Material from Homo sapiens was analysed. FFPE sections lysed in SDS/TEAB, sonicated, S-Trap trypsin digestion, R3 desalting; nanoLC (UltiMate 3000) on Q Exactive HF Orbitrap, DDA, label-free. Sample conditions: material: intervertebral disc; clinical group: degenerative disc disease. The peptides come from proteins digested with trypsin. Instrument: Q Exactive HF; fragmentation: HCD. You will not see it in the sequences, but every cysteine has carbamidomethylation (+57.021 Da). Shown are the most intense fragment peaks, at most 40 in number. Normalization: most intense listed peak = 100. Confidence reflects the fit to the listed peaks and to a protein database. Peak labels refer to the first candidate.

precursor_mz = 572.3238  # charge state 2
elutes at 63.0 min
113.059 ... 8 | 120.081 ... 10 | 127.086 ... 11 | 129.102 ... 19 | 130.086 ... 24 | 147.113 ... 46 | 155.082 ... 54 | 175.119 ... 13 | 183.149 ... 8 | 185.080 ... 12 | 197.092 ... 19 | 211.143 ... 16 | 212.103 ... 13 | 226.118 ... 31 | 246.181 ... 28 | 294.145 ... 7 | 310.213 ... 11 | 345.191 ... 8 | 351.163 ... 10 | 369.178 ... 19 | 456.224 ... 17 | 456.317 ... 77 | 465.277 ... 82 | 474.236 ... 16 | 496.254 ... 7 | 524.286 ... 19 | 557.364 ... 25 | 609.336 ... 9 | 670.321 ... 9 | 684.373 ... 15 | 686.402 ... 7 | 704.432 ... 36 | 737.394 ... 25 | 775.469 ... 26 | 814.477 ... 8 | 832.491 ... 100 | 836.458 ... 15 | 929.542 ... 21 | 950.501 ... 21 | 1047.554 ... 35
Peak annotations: y1 = 147.113, y2 = 246.181, y4 = 456.317, y5 = 557.364, y6 = 704.432, y7 = 775.469, y8 = 832.491, y9 = 929.542, y9^2 = 465.277, b4 = 369.178, y1-18 = 129.102, y1-17 = 130.086, y8-18 = 814.477, b2-18 = 197.092, b3-18 = 294.145, b4-18 = 351.163, b7-18 = 670.321, int PG-28 = 127.086, int PG = 155.082, int PL-28 = 183.149, int PL = 211.143, int PGA = 226.118, int PLV = 310.213, int PGAFT = 474.236, F immonium = 120.081
Top hit: [+27.9949]-VSPGAFTPLVK
ID confidence: 0.85
Elemental formula: C54H86N12O15 | Monoisotopic mass: 1142.6336 Da | Precursor mass error: -0.4 ppm | Matched intensity: 76% | Bond coverage: 8 of 10 | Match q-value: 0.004 | Protein's organism: Homo sapiens